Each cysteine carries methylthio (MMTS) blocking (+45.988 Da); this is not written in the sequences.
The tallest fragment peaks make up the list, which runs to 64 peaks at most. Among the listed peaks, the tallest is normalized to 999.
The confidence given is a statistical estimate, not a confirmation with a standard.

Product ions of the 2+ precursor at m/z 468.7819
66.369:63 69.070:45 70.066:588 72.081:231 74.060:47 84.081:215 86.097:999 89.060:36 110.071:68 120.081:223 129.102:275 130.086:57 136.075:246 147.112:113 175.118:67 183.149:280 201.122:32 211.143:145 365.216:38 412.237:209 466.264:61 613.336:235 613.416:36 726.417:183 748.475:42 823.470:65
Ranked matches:
* IPLFTFAK (prob. 99%)
Modifications: none
Chemical formula: C48H73N9O10
Precursor error: +1.3 ppm
Intensity explained: 82%
Observed mass: 935.549 Da
Residues the ladder does not order: F6-A7
Marked peaks:
86.10: imm. L/I
70.07: imm. P
183.15: a(2)
129.10: y(1)-H2O
613.34: y(5)
120.08: imm. F
84.08: imm. K-NH3
412.24: y(7)++
726.42: y(6)
211.14: b(2)
147.11: y(1)
823.47: y(7)
466.26: y(4)
130.09: y(1)-NH3
74.06: imm. T
365.22: y(3)
201.12: y(2)-NH3

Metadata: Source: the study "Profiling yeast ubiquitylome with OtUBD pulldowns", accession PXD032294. The sample under study is from Saccharomyces cerevisiae. Sample details: material: whole cell lysate, affinity pulldown eluate; medium: YPD; time: mid-exponential phase. For digestion, trypsin was used. The mass spectrometer used for acquisition was Q Exactive.